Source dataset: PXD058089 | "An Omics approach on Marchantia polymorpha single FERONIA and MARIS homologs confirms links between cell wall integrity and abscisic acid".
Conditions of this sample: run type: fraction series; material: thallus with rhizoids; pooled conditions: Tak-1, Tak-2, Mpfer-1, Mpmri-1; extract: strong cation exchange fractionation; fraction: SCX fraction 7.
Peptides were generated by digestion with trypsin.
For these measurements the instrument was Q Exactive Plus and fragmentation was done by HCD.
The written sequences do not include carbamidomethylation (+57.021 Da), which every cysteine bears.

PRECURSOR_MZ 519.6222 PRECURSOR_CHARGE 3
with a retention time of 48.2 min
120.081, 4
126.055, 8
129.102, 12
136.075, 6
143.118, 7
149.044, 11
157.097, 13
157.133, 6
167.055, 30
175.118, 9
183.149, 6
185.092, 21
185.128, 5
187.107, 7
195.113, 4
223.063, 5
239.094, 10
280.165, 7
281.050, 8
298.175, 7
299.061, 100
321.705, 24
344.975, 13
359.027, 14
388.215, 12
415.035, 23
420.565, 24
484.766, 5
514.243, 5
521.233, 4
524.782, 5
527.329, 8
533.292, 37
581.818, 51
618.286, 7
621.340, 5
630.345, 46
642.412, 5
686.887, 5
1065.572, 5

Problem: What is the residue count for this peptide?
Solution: Number of residues: 14.

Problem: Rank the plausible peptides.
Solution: SPLPPPPNDTRPIR
Confidence in the match: 0.99
Next best: none found

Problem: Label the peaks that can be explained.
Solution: {"175.12": "y1 +R", "321.71": "y5 2+", "484.77": "y8 2+ +PND", "1065.57": "y9 +P", "533.29": "y9 2+", "581.82": "y10 2+ +P", "630.35": "y11 2+ +P", "420.57": "y11 3+", "686.89": "y12 2+ +L", "185.09": "b2 +SP", "298.18": "b3 +L", "524.78": "y9-NH3 2+", "621.34": "y11-H2O 2+", "280.17": "b3-H2O", "157.10": "a2", "195.11": "internal PP", "521.23": "internal PPPND", "618.29": "internal PPPPND"}